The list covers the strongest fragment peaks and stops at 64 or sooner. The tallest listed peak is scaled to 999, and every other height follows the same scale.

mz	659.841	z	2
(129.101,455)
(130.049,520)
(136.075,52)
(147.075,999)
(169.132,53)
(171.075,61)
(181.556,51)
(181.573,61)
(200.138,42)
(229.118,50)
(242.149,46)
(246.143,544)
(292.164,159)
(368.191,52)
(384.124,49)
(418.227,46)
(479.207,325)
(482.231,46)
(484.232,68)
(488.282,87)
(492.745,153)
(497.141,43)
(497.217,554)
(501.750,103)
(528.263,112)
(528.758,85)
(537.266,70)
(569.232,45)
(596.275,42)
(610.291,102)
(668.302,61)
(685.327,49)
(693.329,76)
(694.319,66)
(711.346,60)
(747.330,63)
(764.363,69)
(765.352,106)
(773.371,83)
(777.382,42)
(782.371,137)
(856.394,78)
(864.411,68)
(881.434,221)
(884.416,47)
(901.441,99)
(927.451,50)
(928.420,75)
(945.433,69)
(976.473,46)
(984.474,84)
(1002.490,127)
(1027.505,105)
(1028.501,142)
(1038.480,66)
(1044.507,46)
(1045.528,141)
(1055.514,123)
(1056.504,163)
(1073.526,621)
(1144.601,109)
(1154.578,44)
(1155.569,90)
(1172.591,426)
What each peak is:
| m/z | ion |
|---|---|
| 130.049 | y1-NH3 |
| 136.075 | imm(Y) |
| 147.075 | y1 |
| 229.118 | y2-NH3 |
| 246.143 | y2 |
| 292.164 | b2 |
| 368.191 | internal PVGN |
| 418.227 | y4 |
| 482.231 | internal PVGNN |
| 488.282 | b4 |
| 492.745 | b9-H2O^2 |
| 501.750 | b9^2 |
| 528.263 | b10-H2O^2 |
| 528.758 | b10-NH3^2 |
| 537.266 | b10^2 |
| 610.291 | internal PVGNNQ |
| 884.416 | b8-NH3 |
| 901.441 | b8 |
| 984.474 | b9-H2O |
| 1002.490 | b9 |
| 1027.505 | y10 |
| 1045.528 | a10 |
| 1055.514 | b10-H2O |
| 1056.504 | b10-NH3 |
| 1073.526 | b10 |
| 1144.601 | a11 |
| 1154.578 | b11-H2O |
| 1155.569 | b11-NH3 |
| 1172.591 | b11 |
Proposed sequence: KYPVGNNQTAVQ
Probability: 0.99
Modifications: none
Formula: C57H91N17O19
Share of listed intensity explained: 60%
Cleavages seen: 6 of 11
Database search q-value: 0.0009
Neutral mass: 1317.667 Da
Order not shown by the fragments: K1-Y2, P3-V4, G5-Q8

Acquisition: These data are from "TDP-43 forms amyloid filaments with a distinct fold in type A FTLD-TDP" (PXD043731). Sampled organism(s): Homo sapiens. Enzyme used for proteolysis: chymotrypsin. The fragmentation method was HCD, and the measurements were made on Orbitrap Eclipse.